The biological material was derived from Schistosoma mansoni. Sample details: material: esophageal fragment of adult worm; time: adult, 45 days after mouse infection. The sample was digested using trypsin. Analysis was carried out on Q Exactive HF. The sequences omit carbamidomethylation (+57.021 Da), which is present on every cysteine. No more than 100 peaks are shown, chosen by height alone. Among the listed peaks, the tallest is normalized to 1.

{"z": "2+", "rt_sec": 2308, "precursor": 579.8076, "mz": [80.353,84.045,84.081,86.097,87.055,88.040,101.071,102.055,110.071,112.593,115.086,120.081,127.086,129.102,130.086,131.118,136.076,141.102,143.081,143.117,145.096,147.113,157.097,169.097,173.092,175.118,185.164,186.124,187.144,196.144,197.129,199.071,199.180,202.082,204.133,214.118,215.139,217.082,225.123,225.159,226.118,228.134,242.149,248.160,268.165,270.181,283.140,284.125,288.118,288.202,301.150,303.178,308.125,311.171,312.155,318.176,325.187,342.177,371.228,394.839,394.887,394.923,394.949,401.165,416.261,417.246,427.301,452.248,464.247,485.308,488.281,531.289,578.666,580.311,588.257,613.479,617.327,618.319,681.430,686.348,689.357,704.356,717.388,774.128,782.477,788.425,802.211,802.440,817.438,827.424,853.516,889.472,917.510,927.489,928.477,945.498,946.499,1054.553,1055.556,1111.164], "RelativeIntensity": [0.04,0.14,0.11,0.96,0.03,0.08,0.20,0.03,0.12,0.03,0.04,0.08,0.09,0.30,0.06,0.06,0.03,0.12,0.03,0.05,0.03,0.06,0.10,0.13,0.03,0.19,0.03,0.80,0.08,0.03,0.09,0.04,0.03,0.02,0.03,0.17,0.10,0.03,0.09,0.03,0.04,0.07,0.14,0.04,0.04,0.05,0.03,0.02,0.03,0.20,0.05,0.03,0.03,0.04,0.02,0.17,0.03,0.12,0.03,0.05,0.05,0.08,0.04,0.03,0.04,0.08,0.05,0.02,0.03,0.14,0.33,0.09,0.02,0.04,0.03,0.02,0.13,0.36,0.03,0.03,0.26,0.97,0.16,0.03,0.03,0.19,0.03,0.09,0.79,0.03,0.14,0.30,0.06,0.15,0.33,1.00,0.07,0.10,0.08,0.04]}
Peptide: NVQLSEAEIR
Match probability: 0.99
PTMs: none | Monoisotopic mass: 1157.6041 Da | Taxon: Schistosoma mansoni | Precursor neutral mass: 1157.601 Da | Order not fixed by the main ion series: N1-V2
What each peak is: 175.12 (y1) | 288.20 (y2) | 417.25 (y3) | 488.28 (y4) | 617.33 (y5) | 704.36 (y6) | 817.44 (y7) | 945.50 (y8) | 214.12 (b2) | 342.18 (b3) | 686.35 (y6-H2O) | 927.49 (y8-H2O) | 928.48 (y8-NH3) | 464.25 (y8-H2O++) | 87.06 (a1) | 186.12 (a2) | 199.07 (internal SE-H2O) | 217.08 (internal SE) | 228.13 (internal VQ) | 242.15 (internal QL) | 288.12 (internal SEA) | 84.05 (immonium E-H2O) | 86.10 (immonium L/I) | 101.07 (immonium Q) | 102.06 (immonium E) | 946.50 (y8 iso1)